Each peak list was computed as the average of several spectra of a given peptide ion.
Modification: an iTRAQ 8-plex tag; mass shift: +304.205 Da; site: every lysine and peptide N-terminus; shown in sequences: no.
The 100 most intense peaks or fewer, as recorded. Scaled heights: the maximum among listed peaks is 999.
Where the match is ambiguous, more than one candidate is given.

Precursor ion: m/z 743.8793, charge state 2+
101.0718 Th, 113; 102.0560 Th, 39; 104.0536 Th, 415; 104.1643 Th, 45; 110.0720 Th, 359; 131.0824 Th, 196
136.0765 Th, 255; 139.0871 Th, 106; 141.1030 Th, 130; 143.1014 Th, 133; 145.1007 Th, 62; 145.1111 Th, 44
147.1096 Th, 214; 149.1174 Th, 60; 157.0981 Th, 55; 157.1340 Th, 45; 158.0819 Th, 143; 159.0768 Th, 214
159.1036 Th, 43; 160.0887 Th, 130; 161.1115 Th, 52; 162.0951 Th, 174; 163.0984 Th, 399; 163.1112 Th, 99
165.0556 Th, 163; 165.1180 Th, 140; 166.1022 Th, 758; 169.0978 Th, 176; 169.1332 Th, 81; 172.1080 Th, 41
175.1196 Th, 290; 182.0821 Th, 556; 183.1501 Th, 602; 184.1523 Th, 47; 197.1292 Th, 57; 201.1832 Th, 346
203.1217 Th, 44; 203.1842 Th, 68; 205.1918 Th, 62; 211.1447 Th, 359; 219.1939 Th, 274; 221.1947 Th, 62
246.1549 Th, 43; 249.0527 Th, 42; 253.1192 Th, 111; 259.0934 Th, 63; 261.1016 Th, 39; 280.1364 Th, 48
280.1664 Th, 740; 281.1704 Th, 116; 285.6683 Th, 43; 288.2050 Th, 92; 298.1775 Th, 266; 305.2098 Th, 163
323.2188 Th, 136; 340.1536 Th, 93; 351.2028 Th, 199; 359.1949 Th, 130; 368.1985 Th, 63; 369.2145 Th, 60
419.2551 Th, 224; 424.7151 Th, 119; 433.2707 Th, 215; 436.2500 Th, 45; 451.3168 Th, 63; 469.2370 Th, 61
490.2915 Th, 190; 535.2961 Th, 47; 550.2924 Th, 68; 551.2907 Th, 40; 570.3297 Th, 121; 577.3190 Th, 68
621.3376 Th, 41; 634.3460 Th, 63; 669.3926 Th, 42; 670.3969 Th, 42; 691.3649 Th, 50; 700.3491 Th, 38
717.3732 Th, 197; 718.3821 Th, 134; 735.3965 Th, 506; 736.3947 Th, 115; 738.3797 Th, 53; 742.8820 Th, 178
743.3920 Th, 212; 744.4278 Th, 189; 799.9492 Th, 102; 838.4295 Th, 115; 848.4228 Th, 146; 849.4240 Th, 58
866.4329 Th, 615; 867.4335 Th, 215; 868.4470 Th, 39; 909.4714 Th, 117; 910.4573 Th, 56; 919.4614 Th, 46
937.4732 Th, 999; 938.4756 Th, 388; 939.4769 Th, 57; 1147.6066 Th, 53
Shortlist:
  NASGTMAPLSAY (99%)
Modifications: only the fixed ones | Molecular formula: C57[13C]7H103N16[15N]O21S | Monoisotopic mass: 1485.7440 Da | Share of listed intensity explained: 44% | Bond coverage: 10 of 11 | From protein: Multidrug resistance protein MdtF (mdtF, P37637) | Residues: 791-802 | Protein's organism: Escherichia coli
Identified fragments:
- imm(M), 104.0536
- imm(Y), 136.0765
- y1, 182.0821
- y2, 253.1192
- internal-PLS-H2O, 280.1664
- internal-PLS-H2O iso1, 281.1704
- internal-PLS, 298.1775
- intact tag, 305.2098
- y3, 340.1536
- internal-APLS, 369.2145
- b1, 419.2551
- b2, 490.2915
- y5, 550.2924
- y5 iso1, 551.2907
- b3, 577.3190
- y6, 621.3376
- b4, 634.3460
- b5-H2O, 717.3732
- b5-H2O iso1, 718.3821
- b5, 735.3965
- b5 iso1, 736.3947
- b6-H2O, 848.4228
- b6-H2O iso1, 849.4240
- b6, 866.4329
- b6 iso1, 867.4335
- b6 iso2, 868.4470
- a7, 909.4714
- y9, 910.4573
- b7-H2O, 919.4614
- b7, 937.4732
- b7 iso1, 938.4756
- b7 iso2, 939.4769
- b9, 1147.6066

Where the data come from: Organism(s): Escherichia coli. The fragmentation method was HCD.